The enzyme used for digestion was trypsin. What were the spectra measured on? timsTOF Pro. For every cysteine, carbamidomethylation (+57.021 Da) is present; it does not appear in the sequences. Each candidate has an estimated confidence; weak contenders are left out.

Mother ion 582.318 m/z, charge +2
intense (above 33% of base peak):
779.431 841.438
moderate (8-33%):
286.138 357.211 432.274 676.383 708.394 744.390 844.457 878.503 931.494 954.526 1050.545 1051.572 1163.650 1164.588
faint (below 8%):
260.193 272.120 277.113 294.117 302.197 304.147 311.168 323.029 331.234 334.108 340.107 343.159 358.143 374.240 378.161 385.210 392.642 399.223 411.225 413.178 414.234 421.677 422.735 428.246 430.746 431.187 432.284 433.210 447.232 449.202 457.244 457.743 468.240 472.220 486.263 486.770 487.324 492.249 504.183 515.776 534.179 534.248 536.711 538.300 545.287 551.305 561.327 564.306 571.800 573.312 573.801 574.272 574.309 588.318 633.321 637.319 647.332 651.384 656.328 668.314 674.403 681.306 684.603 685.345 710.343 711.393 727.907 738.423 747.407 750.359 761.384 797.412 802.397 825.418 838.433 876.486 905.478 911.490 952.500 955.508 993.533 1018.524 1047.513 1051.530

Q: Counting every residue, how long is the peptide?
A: 11 residues in total.

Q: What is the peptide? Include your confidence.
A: LGDVAFETALK (99%)

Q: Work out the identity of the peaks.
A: 260.193 -> y2, 286.138 -> b3, 331.234 -> y3, 343.159 -> int GDVA, 357.211 -> a4, 385.210 -> b4, 430.746 -> y8-H2O^2, 432.284 -> y4, 433.210 -> int DVAF, 449.202 -> int AFET, 561.327 -> y5, 573.312 -> precursor-H2O^2, 573.801 -> precursor-NH3^2, 708.394 -> y6, 779.431 -> y7, 878.503 -> y8, 993.533 -> y9, 1050.545 -> y10